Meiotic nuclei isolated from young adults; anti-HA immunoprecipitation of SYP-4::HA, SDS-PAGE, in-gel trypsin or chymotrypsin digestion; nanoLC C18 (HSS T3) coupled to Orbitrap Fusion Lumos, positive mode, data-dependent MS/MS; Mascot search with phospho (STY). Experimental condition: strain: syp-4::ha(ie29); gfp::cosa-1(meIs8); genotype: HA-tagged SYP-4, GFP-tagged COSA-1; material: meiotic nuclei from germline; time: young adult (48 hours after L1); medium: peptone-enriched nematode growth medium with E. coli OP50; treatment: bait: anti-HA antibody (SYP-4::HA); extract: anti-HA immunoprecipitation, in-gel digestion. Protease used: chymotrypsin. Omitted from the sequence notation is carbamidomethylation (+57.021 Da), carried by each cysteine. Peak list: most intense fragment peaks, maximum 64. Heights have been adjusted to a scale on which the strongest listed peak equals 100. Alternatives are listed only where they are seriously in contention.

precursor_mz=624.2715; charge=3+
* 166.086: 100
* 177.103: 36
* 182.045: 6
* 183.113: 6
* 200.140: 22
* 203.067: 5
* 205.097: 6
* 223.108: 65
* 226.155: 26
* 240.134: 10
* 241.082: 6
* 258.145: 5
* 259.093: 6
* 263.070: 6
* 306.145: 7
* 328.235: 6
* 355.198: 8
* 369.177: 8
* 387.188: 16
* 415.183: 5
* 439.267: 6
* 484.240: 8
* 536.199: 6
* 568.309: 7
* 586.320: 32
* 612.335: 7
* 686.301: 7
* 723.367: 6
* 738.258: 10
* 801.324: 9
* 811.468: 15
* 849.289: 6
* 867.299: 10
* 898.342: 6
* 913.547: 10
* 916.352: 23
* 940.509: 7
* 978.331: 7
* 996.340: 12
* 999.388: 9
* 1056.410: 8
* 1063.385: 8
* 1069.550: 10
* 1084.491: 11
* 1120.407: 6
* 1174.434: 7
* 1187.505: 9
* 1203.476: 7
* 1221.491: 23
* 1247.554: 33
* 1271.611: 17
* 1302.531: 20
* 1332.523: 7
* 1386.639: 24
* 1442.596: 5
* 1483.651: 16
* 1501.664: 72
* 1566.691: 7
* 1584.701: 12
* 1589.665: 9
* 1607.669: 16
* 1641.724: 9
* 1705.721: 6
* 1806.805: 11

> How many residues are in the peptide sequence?
It contains 16 residues.

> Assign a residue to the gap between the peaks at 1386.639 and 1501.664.
The interval measures 115.025 and matches aspartate (D), residue mass 115.027.

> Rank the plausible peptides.
AKKEEPKEESDDDM[Oxidation]GF
Probability: 0.99
Alternative assignments: none in contention

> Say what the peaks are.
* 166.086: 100 y1
* 177.103: 36 unassigned
* 182.045: 6 unassigned
* 183.113: 6 b2-NH3
* 200.140: 22 b2
* 203.067: 5 internal SD
* 205.097: 6 y2-H2O
* 223.108: 65 y2
* 226.155: 26 internal PK
* 240.134: 10 internal KE-H2O
* 241.082: 6 internal EE-H2O
* 258.145: 5 internal KE
* 259.093: 6 internal EE
* 263.070: 6 internal DM[Oxidation]
* 306.145: 7 y3-CH4SO
* 328.235: 6 b3
* 355.198: 8 internal EPK
* 369.177: 8 internal KEE-H2O
* 387.188: 16 internal KEE
* 415.183: 5 unassigned
* 439.267: 6 b4-H2O
* 484.240: 8 internal KEEP
* 536.199: 6 y5-CH4SO
* 568.309: 7 b5-H2O
* 586.320: 32 b5
* 612.335: 7 unassigned
* 686.301: 7 internal PKEESD
* 723.367: 6 unassigned
* 738.258: 10 y7-CH4SO
* 801.324: 9 unassigned
* 811.468: 15 b7
* 849.289: 6 unassigned
* 867.299: 10 y8-CH4SO
* 898.342: 6 unassigned
* 913.547: 10 unassigned
* 916.352: 23 unassigned
* 940.509: 7 b8
* 978.331: 7 unassigned
* 996.340: 12 y9-CH4SO
* 999.388: 9 unassigned
* 1056.410: 8 unassigned
* 1063.385: 8 unassigned
* 1069.550: 10 b9
* 1084.491: 11 unassigned
* 1120.407: 6 unassigned
* 1174.434: 7 unassigned
* 1187.505: 9 unassigned
* 1203.476: 7 unassigned
* 1221.491: 23 y11-CH4SO
* 1247.554: 33 unassigned
* 1271.611: 17 b11
* 1302.531: 20 unassigned
* 1332.523: 7 unassigned
* 1386.639: 24 b12
* 1442.596: 5 unassigned
* 1483.651: 16 b13-H2O
* 1501.664: 72 b13
* 1566.691: 7 unassigned
* 1584.701: 12 b14-CH4SO
* 1589.665: 9 unassigned
* 1607.669: 16 y14-CH4SO
* 1641.724: 9 b15-CH4SO
* 1705.721: 6 b15
* 1806.805: 11 unassigned

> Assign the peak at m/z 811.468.
Identity of m/z 811.468: b7 - the first 7 residues (AKKEEPK), charge 1+.